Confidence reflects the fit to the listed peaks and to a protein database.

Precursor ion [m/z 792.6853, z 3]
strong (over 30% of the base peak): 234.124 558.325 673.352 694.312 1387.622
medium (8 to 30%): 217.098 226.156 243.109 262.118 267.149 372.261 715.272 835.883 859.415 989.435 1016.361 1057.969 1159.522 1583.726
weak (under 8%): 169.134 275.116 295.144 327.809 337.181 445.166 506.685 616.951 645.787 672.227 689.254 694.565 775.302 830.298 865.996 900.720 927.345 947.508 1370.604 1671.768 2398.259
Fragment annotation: 694.31 is y13(2+), 1387.62 is y13, 234.12 is a2, 673.35 is y6, 558.33 is y5, 372.26 is y3, 1159.52 is y11, 262.12 is b2, 859.42 is y8, 226.16 is internal PK, 1583.73 is y15, 989.44 is b9, 1057.97 is y20(2+), 835.88 is y16(2+), 243.11 is internal NQ, 445.17 is internal SDNQ, 775.30 is b7-18, 645.79 is y12(2+), 337.18 is y6(2+), 689.25 is b6-17
Possible identities: {"NFSDNQSPVPMGNEADN(deam)GEPKK": "90%"}
Modified residues: deamidation on N17
Molecular formula: C98H150N28O39S
Monoisotopic mass: 2375.0336 Da
Mass error: +0.2 ppm
Share of listed intensity explained: 77%
Backbone bonds with an ion: 10 of 21
Species: Synechocystis sp.
Precursor neutral mass: 2375.034 Da
Order not shown by the fragments: N1-F2, S3-Q6, P8-V9, G12-E14, A15-D16, G18-E19, P20-K22

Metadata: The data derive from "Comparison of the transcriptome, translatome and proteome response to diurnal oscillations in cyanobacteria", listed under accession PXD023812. Origin (species): Synechocystis sp. PCC 6803 substr. GT-I. Sample details: strain: PCC 6803 substrain GT-I; material: cells; medium: BG-11; setting: turbidostat photobioreactor, artificial day-night light regime, 7% CO2. Protein digestion was performed with trypsin. Precursors were fragmented using HCD; instrument: Q Exactive HF.